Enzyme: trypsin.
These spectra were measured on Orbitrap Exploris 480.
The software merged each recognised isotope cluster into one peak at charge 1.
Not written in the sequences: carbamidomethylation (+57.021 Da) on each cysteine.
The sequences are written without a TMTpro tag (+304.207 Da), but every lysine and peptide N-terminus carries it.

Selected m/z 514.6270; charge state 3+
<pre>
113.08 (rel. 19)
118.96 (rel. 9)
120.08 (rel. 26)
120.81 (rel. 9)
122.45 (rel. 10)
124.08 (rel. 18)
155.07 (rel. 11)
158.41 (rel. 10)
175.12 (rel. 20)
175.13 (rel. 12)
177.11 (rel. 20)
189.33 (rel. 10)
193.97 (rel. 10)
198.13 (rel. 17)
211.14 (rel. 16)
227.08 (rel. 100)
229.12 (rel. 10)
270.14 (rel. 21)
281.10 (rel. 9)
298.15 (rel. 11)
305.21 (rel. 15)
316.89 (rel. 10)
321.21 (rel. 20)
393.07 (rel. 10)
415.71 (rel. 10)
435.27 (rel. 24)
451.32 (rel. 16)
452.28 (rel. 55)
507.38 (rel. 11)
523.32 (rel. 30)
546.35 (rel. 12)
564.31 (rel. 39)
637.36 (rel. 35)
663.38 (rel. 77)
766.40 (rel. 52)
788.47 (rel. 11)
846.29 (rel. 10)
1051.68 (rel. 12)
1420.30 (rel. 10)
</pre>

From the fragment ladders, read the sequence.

With a charge of 3+, the precursor at m/z 514.6270 amounts to 1540.859 Da as a neutral molecule.

y series from the C-terminal end, starting value H2O + H+ (19.018):
y1 175.12: +156.10 = R
y3 435.27: +260.15 = tentatively F + L/I, order unknown
y4 564.31: +129.04 = E
y5 663.38: +99.07 = V
From the last y ion up to MH+: 878.49 = a gap that this step does not resolve

In the b series, reading runs from the N-terminus and begins at a proton (1.007):
b1 452.28: +451.27 = F with the terminal +304.21
b2 523.32: +71.04 = A
b3 637.36: +114.04 = N
b4 766.40: +129.04 = E

Between the cleavages of b 766.40 and y 663.38, by the precursor mass: 113.09 = L/I

The steps fix FANELVE{260.15}R, where a mass stands for residues that they leave open. L is written for L/I.

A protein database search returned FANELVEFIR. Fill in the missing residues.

- FI: calculated 260.152, observed 260.15
Whole peptide: calculated 1540.857 Da, measured 1540.859.

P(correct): 0.99
Fragment assignments: {"immonium F": 120.08, "y1": 175.12, "int(VE)": 229.12, "intact tag": 305.21, "y3": 435.27, "b1": 452.28, "b2": 523.32, "y4": 564.31, "b3": 637.36, "y5": 663.38, "b4": 766.40}